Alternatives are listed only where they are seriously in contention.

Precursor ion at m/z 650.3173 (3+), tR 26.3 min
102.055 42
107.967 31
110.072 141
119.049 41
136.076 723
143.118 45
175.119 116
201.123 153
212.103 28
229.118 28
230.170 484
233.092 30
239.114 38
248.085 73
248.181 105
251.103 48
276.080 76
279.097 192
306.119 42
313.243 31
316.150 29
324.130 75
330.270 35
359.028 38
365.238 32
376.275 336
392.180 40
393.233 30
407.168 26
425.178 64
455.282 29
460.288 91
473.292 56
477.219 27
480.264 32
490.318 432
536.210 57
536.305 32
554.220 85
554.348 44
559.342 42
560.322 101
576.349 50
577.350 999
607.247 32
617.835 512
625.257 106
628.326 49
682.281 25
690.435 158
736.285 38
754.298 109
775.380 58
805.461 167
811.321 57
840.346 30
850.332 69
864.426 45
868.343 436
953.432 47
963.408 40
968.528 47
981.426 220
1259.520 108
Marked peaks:
y_1 376.28
y_2 490.32
y_3 577.35
y_4 690.44
y_5 805.46
y_6 968.53
b_3 324.13
b_4 425.18
b_5 554.22
b_6 625.26
b_7 754.30
b_8 811.32
b_9 868.34
b_10 981.43
b_12 1259.52
y_2-NH3 473.29
y_3-H2O 559.34
y_3-NH3 560.32
b_3-H2O 306.12
b_4-H2O 407.17
b_5-H2O 536.21
b_6-H2O 607.25
b_7-H2O 736.29
b_9-H2O 850.33
b_10-H2O 963.41
a_9 840.35
a_10 953.43
int IS 201.12
int DI 229.12
int HT 239.11
int YD-CO 251.10
int YD 279.10
int DIS 316.15
int IYD 392.18
E immonium 102.06
H immonium 110.07
Y immonium 136.08
tag ion 230.17
Suggested sequence: GEHTEAEGGIYDISNK(+229.16), probability 99%
Modified residues: a TMT 6/10/11-plex tag on K16; Molecular formula: C80[13C]4H130N21[15N]O31; Precursor mass error: -3.9 ppm; Matched intensity: 78%; Cleavages seen: 13 of 15

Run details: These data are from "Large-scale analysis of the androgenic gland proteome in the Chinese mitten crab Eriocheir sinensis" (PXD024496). The sample under study is from Eriocheir sinensis. Digestion of the proteins employed trypsin. How were the spectra acquired? On Q Exactive HF, using HCD.